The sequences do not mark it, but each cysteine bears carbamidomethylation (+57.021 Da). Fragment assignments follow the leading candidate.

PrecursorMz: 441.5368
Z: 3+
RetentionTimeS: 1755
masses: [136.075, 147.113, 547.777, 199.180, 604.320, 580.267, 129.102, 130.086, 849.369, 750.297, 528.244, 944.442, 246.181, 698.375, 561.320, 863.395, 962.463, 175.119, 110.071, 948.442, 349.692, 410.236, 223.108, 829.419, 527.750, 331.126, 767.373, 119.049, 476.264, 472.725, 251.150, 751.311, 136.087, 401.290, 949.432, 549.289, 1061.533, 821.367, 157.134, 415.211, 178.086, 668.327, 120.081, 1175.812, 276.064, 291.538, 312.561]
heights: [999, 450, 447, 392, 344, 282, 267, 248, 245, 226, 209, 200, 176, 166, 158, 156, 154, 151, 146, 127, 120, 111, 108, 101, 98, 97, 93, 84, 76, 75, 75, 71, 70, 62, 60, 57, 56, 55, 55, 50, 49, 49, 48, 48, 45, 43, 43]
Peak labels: y1 +R at 175.12 | y3 +LI at 401.29 | y4 +C at 561.32 | y5 +H at 698.38 | y5^2 at 349.69 | y6 +M at 829.42 | y6^2 at 415.21 | y7 +D at 944.44 | y7^2 at 472.73 | y9^2 +SQ at 580.27 | y8-H2O^2 at 527.75 | y8-NH3^2 at 528.24 | a2 at 223.11 | internal-SQD at 331.13 | imm(H) at 110.07 | imm(Y) at 136.08
Call: YSQDMHCLIR (confidence 99%)
Modifications: only the fixed ones
Chemical formula: C55H87N17O17S2
Calculated monoisotopic mass: 1321.5907 Da
Precursor mass error: -1.6 ppm
Cleavages seen: 7 of 9
Precursor neutral mass: 1321.589 Da

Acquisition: The study covers Homo sapiens and Mus musculus. Sample details: strain: C57BL/6; material: cerebellum; genotype: wild type; extract: whole tissue lysate (8 M urea); method: Orbitrap Exploris 480. The protein sample was treated with trypsin for digestion. Which fragmentation method? HCD.